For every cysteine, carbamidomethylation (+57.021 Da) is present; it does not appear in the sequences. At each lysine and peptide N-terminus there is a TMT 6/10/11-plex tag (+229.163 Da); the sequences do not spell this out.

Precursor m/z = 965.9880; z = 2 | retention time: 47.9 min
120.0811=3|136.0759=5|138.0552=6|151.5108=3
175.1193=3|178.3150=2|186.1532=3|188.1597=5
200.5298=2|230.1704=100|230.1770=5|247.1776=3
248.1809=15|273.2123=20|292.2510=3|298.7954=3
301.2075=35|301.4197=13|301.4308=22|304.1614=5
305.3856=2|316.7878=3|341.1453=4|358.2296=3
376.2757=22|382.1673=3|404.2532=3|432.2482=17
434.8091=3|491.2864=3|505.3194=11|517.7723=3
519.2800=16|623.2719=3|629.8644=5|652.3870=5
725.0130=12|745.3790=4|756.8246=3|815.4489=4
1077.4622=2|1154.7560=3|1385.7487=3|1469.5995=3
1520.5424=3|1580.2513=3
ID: AMSPENQEYFEK - 99%
Modified residues: only the fixed ones
Calculated mass: 1929.9548 Da
Error: +3.4 ppm
Backbone bonds with an ion: 8 of 11
Species: Mus musculus
Stretches of unproven order: P4-E5, N6-E8
Annotation: {"F immonium": 120.0811, "Y immonium": 136.0759, "intact tag": 230.1704, "a1": 273.2123, "b1": 301.2075, "int. PEN": 341.1453, "y1": 376.2757, "a2": 404.2532, "b2": 432.2482, "a3": 491.2864, "y2": 505.3194, "b3": 519.2800, "y3": 652.3870, "b5": 745.3790, "y4": 815.4489}

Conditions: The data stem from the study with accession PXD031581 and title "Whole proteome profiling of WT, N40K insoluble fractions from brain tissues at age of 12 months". The biological source of the sample is Mus musculus. The sample: run type: fraction series; material: hippocampus; time: 12 months of age; extract: RIPA-insoluble fraction (8 M urea, 2% SDS); tmt mix: wild type and N40K transgenic; fraction: 35. The digesting enzyme was trypsin. Instrument: Q Exactive HF; fragmentation: HCD.